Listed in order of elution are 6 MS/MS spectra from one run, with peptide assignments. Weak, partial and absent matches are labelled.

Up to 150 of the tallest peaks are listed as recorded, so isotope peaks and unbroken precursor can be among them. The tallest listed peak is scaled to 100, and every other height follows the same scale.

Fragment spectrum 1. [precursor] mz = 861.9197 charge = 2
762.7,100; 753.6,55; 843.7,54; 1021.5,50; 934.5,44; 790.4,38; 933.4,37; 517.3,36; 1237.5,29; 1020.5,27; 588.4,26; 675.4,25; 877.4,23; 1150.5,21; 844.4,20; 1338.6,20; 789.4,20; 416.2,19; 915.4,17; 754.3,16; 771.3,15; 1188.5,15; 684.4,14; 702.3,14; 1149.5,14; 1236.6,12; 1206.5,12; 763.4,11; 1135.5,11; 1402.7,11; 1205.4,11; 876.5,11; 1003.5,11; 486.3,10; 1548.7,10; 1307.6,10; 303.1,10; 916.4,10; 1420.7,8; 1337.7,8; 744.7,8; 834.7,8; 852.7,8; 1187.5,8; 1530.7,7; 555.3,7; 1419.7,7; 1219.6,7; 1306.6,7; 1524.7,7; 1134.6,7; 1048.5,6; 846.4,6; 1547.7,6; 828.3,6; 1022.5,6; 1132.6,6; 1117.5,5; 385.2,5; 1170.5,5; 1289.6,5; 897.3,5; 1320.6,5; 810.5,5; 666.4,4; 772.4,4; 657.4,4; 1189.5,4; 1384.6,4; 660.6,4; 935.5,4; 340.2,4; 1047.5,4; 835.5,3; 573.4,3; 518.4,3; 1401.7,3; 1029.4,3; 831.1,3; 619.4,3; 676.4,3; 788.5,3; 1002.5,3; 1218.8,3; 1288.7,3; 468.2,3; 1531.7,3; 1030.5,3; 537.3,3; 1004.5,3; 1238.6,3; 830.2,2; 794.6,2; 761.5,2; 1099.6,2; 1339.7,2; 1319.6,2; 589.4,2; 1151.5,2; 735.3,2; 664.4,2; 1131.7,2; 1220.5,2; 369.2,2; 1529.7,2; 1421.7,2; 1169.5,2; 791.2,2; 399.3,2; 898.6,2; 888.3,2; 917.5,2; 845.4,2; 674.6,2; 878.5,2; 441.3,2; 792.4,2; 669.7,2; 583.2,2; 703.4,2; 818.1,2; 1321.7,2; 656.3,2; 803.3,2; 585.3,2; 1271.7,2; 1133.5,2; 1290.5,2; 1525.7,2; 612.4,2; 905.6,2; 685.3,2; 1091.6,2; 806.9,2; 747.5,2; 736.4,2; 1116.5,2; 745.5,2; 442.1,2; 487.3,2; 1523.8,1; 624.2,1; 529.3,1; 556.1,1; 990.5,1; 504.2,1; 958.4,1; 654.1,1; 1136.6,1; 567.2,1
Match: VVWTSESGSN[Deamidated]SATLQR (98%)
Molecular formula: C72H115N21O28 | Monoisotopic mass: 1721.8220 Da | Measured neutral mass: 1721.825 Da
Fragment ions: y2 = 303.1; b3 = 385.2; y3-NH3 = 399.3; y3 = 416.2; b4 = 486.3; b4 isotope = 487.3; y4 = 517.3; y4 isotope = 518.4; b5-H2O = 555.3; b5-H2O isotope = 556.1; b5 = 573.4; y5 = 588.4; y5 isotope = 589.4; y6-H2O = 657.4; y6 = 675.4; y6 isotope = 676.4; b6-H2O = 684.4; b6-H2O isotope = 685.3; b6 = 702.3; b6 isotope = 703.4; y14++ = 762.7; b7-H2O = 771.3; b7 = 789.4; y7 = 790.4; b8-H2O = 828.3; b8 = 846.4; y8 = 877.4; y8 isotope = 878.5; b9-H2O = 915.4; b9 = 933.4; y9 = 934.5; y9 isotope = 935.5; y10-H2O = 1003.5; a10 = 1020.5; y10 = 1021.5; y10 isotope = 1022.5; b10 = 1048.5; b11-H2O = 1117.5; y11-H2O = 1132.6; b11 = 1135.5; b11 isotope = 1136.6; y11 = 1150.5; y11 isotope = 1151.5; b12-H2O = 1188.5; b12 = 1206.5; y12-H2O = 1219.6; y12 = 1237.5; y12 isotope = 1238.6; b13-H2O = 1289.6; b13 = 1307.6; y13-H2O = 1320.6; y13 = 1338.6; y13 isotope = 1339.7; b14-H2O = 1402.7; b14 = 1420.7; b14 isotope = 1421.7; y14 = 1524.7; y14 isotope = 1525.7; b15-H2O = 1530.7; b15 = 1548.7

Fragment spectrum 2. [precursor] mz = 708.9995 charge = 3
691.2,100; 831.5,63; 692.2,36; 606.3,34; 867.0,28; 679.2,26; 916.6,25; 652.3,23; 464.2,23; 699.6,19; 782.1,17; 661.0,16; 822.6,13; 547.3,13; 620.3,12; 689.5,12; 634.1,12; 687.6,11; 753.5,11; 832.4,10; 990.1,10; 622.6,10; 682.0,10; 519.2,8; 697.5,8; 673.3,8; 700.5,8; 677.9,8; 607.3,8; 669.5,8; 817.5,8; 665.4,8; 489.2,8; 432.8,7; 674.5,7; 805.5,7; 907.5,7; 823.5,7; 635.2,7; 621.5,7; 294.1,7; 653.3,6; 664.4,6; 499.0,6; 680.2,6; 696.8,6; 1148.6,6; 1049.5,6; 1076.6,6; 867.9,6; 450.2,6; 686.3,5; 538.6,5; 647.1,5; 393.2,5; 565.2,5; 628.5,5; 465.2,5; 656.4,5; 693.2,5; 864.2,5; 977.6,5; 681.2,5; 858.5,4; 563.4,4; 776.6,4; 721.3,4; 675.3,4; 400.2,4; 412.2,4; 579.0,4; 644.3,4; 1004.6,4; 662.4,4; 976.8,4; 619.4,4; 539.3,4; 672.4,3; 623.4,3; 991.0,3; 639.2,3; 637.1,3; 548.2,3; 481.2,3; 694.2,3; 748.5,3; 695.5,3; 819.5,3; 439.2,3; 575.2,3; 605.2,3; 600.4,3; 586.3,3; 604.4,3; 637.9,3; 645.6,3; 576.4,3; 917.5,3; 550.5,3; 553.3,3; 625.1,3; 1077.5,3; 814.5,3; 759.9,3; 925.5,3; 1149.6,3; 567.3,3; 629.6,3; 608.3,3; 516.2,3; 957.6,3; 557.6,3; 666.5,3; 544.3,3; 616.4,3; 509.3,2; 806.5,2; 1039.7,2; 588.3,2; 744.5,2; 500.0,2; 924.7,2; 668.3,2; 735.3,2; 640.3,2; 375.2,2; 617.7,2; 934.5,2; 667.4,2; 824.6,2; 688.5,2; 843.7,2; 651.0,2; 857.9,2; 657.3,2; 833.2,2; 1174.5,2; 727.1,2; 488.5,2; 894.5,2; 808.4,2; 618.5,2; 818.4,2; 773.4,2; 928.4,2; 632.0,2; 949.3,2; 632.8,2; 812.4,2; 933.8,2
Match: HN[Deamidated]GEPAQEIVDEGQGVAVM[Oxidation]K (90%)
Molecular formula: C88H141N25O34S | Monoisotopic mass: 2123.9793 Da | Measured neutral mass: 2123.977 Da
Fragment ions: y3 = 393.2; b4 = 439.2; y4 = 464.2; y4 isotope = 465.2; b5-NH3 = 519.2; y5 = 563.4; y6 = 620.3; y6 isotope = 621.5; b12-NH3++ or b12-H2O++ = 652.3; b12++ = 661.0; b13++ = 689.5; b7 = 735.3; y7 = 748.5; b14++ = 753.5; b15++ = 782.1; y8 = 805.5; y8 isotope = 806.5; b16-H2O++ = 822.6; b16++ = 831.5; b17++ = 867.0; b18++ = 916.6; y9 = 934.5; b19++ = 990.1; y10 = 1049.5; b10 = 1076.6; b10 isotope = 1077.5; y11 = 1148.6; y11 isotope = 1149.6

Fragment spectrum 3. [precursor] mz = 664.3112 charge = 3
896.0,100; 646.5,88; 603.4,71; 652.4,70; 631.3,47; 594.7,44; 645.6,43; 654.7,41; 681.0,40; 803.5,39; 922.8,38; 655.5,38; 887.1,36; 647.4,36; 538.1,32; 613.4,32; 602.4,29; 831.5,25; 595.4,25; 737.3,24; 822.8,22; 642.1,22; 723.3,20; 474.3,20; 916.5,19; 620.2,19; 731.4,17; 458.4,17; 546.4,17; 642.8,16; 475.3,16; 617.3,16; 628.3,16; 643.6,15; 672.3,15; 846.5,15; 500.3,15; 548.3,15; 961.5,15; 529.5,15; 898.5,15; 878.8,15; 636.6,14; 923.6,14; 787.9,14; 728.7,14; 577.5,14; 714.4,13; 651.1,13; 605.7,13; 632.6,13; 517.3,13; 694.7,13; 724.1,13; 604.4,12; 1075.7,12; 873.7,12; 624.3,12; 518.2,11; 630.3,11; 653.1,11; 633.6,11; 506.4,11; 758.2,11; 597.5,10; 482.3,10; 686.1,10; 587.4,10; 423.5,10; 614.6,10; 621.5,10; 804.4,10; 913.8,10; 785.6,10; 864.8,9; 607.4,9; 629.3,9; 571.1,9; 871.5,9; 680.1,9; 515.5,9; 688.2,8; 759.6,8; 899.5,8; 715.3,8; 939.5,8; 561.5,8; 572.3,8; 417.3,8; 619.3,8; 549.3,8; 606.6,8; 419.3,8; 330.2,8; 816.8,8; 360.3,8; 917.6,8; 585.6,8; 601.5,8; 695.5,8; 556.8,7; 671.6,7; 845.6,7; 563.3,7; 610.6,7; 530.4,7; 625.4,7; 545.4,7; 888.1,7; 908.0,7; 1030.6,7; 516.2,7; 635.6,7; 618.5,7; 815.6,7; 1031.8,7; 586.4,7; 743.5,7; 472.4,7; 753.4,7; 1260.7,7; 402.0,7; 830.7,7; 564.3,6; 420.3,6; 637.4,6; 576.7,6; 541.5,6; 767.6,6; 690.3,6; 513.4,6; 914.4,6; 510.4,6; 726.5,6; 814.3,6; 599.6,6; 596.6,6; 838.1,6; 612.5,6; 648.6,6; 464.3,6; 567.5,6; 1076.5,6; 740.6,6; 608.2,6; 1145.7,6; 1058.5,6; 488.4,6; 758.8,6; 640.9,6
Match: TVESTLGDLNDDQGAN[Deamidated]NVK (75%); alternatively TVESTLGDLNDDQGANN[Deamidated]VK (20%)
Too few site-determining ions to place the modification firmly.
Measured neutral mass: 1989.912 Da
Fragment ions (best match): b3 = 330.2; y3 = 360.3; b4 = 417.3; b5-H2O = 500.3; y10++ = 538.1; y5 = 546.4; y11++ = 594.7; y6 = 603.4; y6 isotope = 604.4; b6-H2O = 613.4; b6-H2O isotope = 614.6; b6 = 631.3; y12++ = 652.4; y13++ = 681.0; y7-NH3 or b14-H2O++ = 714.4; b14++ = 723.3; y7 = 731.4; y14++ = 737.3; y15++ = 787.9; b8 = 803.5; b8 isotope = 804.4; y16++ = 831.5; y8 = 846.5; b17++ = 873.7; y17++ = 896.0; b9 = 916.5; b9 isotope = 917.6; b18++ = 922.8; y9 = 961.5; b10 = 1030.6; b11 = 1145.7; b12 = 1260.7

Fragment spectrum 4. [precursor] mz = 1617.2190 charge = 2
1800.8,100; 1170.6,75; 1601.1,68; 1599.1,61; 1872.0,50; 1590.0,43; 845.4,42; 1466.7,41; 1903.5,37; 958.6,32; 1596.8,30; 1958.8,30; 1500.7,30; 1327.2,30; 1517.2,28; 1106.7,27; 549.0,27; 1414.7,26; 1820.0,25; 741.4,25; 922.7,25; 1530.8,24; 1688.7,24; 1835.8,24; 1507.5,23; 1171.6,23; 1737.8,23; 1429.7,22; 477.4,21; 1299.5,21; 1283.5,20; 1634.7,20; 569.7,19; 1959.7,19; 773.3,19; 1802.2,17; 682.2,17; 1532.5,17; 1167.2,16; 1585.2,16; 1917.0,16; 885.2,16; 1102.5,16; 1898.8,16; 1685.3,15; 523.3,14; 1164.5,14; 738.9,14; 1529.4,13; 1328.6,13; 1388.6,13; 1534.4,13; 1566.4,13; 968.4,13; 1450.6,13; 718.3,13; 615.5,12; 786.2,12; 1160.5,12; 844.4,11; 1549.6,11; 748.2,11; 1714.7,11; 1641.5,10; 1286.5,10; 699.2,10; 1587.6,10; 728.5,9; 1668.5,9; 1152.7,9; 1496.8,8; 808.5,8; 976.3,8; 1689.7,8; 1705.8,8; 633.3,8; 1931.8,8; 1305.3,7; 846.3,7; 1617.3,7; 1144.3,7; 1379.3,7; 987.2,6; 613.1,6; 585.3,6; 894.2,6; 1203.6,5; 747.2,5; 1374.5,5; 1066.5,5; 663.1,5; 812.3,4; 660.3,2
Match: LSVSVTGAEN[Deamidated]GSGDSASLADDEPDIPDPM[Oxidation]NAGK (90%)
Molecular formula: C131H209N35O58S | Monoisotopic mass: 3232.4201 Da | Measured neutral mass: 3232.423 Da
Fragment ions: y6-H2O = 615.5; y6 = 633.3; y7 = 748.2; b9 = 844.4; y8 = 845.4; y8 isotope = 846.3; y9 = 958.6; y11-H2O = 1152.7; b13 = 1160.5; y11 = 1170.6; y11 isotope = 1171.6; y12 = 1299.5; y28++ = 1374.5; y13 = 1414.7; y31++ = 1517.2; y15 = 1601.1; y17 = 1800.8; b20 = 1820.0; y18 = 1872.0; b21-H2O = 1917.0; y19 = 1958.8; y19 isotope = 1959.7

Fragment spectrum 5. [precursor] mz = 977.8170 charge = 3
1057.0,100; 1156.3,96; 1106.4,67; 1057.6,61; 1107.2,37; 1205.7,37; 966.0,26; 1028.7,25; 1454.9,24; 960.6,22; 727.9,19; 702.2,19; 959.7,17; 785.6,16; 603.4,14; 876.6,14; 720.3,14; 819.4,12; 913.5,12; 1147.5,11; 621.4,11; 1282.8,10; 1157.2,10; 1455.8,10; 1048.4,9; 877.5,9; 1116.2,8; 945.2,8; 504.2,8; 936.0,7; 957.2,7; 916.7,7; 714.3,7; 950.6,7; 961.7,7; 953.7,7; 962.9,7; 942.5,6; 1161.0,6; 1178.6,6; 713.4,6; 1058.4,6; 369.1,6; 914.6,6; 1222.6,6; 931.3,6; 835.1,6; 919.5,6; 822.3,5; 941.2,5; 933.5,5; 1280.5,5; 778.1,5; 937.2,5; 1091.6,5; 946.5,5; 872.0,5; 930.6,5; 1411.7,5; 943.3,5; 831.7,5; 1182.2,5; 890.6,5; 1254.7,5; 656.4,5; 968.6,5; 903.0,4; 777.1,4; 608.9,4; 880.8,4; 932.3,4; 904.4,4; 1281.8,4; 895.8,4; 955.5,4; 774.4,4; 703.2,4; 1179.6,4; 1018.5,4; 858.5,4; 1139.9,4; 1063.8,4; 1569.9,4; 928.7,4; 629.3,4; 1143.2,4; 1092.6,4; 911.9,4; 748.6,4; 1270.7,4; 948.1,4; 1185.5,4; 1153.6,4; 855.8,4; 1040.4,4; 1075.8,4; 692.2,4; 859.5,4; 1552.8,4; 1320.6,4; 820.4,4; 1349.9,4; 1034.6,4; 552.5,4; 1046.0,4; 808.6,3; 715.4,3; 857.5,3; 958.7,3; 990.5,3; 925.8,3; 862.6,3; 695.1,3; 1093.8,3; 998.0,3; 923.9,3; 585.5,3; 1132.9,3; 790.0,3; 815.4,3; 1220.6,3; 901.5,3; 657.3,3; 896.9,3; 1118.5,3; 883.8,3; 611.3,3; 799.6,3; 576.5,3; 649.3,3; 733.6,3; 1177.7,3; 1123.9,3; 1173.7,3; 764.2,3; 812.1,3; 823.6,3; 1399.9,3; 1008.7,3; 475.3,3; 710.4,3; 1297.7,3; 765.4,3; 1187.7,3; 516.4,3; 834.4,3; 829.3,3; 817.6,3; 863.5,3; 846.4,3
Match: EGGDYVVVGN[Deamidated]GSQVDPVAEKLDLGYPPR (90%)
Molecular formula: C129H199N33O45 | Monoisotopic mass: 2930.4298 Da | Measured neutral mass: 2930.429 Da
Fragment ions: y3 = 369.1; b6 = 621.4; y6 or b7-H2O = 702.2; b7 = 720.3; y13++ = 727.9; y14++ = 785.6; b8 = 819.4; b8 isotope = 820.4; b9 = 876.6; b9 isotope = 877.5; y8-NH3 = 913.5; y8-NH3 isotope = 914.6; y8 = 930.6; y19++ = 1028.7; b11 = 1048.4; y20++ = 1057.0; y21++ = 1106.4; y22-NH3++ or y22-H2O++ = 1147.5; y22++ = 1156.3; y10 = 1187.7; y23++ = 1205.7; y13 = 1454.9; y13 isotope = 1455.8; y14 = 1569.9

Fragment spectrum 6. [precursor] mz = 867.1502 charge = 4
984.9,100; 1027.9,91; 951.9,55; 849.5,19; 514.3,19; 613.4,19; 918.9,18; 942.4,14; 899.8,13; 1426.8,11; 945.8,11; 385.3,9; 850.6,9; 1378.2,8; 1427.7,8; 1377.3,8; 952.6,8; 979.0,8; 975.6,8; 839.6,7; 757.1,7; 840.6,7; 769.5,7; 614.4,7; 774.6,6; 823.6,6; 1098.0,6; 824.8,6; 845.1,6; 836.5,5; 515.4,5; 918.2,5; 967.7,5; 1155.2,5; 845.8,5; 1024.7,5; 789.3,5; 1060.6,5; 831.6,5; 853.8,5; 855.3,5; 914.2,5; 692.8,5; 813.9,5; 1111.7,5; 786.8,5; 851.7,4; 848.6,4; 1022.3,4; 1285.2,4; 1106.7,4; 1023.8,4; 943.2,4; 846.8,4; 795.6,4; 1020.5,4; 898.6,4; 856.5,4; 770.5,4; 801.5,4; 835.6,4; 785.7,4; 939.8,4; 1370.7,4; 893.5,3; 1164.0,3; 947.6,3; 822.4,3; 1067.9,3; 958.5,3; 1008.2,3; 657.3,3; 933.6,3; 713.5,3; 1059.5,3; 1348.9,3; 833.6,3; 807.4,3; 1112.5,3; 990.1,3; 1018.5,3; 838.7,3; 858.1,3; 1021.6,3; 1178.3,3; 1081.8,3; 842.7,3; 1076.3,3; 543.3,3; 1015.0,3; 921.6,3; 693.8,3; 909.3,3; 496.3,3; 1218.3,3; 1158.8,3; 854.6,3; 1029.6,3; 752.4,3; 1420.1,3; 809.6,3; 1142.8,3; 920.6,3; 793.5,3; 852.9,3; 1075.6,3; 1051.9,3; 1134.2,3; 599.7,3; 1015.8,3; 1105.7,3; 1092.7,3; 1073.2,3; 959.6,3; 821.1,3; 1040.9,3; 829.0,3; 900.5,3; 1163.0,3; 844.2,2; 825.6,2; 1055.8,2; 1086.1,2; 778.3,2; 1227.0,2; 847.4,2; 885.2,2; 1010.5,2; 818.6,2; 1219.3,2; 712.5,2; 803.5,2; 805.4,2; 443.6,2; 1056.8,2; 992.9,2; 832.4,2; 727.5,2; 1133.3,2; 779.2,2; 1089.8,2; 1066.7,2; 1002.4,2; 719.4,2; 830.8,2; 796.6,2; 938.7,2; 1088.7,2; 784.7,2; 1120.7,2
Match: SRHDGGEFAAGLDAYTGEVIDM[Oxidation]EEEGVVEPLR as its M+1 isotope (45%); alternatively SR[Deamidated]HDGGEFAAGLDAYTGEVIDM[Oxidation]EEEGVVEPLR (30%)
Measured neutral mass: 3464.572 Da (M+1 peak)
Fragment ions (best match): y3 = 385.3; y4 = 514.3; y4 isotope = 515.4; y5 = 613.4; y5 isotope = 614.4; y6 = 712.5; y7 = 769.5; y7 isotope = 770.5; y8 = 898.6; b25+++ = 899.8; b27+++ = 951.9; b28+++ = 984.9; b29+++ = 1027.9; b27++ = 1426.8

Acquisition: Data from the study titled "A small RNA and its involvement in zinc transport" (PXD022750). Derived from Haloferax volcanii. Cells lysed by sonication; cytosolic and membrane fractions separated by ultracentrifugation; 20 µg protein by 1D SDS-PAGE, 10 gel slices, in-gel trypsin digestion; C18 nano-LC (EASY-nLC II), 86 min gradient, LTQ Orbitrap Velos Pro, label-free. Sample details: strain: H66; genotype: wild type; material: cells; extract: cytosolic fraction; medium: Hv-Ca medium with uracil; time: exponential phase (OD650 0.6-0.74). Enzymatic digestion was performed using trypsin. Instrument and fragmentation method: LTQ Orbitrap Velos, CID. Fragments were measured at unit resolution, so match them within 0.5 m/z.